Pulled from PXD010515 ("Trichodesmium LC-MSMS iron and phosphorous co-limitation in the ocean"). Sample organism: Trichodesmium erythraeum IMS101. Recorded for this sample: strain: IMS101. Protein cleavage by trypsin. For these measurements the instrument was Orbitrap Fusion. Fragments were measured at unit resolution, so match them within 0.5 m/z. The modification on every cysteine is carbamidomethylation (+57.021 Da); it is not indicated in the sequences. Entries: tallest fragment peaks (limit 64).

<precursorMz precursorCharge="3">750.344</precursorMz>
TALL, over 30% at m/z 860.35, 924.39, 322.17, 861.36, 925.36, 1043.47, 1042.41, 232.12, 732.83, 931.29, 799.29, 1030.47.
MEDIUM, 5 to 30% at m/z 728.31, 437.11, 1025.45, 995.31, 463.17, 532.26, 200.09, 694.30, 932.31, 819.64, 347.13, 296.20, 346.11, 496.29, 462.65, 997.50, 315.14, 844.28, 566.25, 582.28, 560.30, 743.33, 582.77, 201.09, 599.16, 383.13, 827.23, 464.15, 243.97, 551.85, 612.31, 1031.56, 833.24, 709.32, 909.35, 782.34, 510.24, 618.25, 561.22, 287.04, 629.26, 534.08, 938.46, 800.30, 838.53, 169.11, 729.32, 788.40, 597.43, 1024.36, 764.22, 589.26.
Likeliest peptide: QALSQAEAGADIVAPSDM(+15.99)MDGR
Confidence: 55%
Other contenders: QALSQAEAGADIVAPSDMM(+15.99)DGR - 45%
Too few site-determining ions to place the modification firmly.
Protein: Delta-aminolevulinic acid dehydratase (Tery_4608, Q10VZ2)
Location: 160-181
Species: Trichodesmium erythraeum
Annotated peaks (best match): 200.09 = b2; 232.12 = y2; 347.13 = y3; 383.13 = b4-NH3; 462.65 = y8²⁺; 510.24 = b5-H2O; 582.28 = b6-NH3; 728.31 = b7; 729.32 = b7 M+1; 782.34 = b8-NH3; 799.29 = b8; 800.30 = b8 M+1; 827.23 = y7; 924.39 = y8; 995.31 = y9; 1025.45 = y20²⁺ or b11-NH3; 1042.41 = b11